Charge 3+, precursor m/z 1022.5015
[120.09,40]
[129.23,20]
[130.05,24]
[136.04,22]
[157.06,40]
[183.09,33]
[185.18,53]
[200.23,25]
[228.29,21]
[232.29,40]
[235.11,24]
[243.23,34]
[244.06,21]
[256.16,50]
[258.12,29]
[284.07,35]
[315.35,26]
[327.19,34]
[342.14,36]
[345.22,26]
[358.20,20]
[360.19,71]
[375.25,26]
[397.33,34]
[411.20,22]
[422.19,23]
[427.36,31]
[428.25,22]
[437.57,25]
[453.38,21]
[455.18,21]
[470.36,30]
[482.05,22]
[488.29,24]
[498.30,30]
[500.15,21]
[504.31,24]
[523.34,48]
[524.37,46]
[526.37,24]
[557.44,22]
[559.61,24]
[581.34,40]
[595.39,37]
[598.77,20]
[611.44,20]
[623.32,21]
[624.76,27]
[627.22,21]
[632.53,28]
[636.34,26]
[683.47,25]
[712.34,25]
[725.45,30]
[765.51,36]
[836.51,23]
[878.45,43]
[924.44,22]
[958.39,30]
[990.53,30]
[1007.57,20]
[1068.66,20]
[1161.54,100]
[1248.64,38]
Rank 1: AIAAGASAVMVGSMLAGTEESPGEIELYQGR - probable, 90%
Modified residues: none
Elemental formula: C130H213N35O46S2
Calculated monoisotopic mass: 3064.4845 Da
Matched intensity: 45%
Observed mass: 3064.483 Da
Annotation:
136.04: imm(Y)
157.06: y1-H2O or a2
185.18: b2
228.29: b6 2+ or a3
232.29: y2
256.16: b3
327.19: b4
342.14: y3-H2O
360.19: y3
422.19: b10 2+
455.18: b6
504.31: y8 2+
523.34: y4
581.34: y10 2+
624.76: y11 2+
636.34: y5
712.34: b9
765.51: y6
878.45: y7
990.53: y18 2+
1007.57: y8
1161.54: y10
1248.64: y11

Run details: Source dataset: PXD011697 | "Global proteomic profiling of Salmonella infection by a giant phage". Cleaved with trypsin. Data were collected on Orbitrap Fusion Lumos. Expect fragment mass errors of up to 0.5 m/z.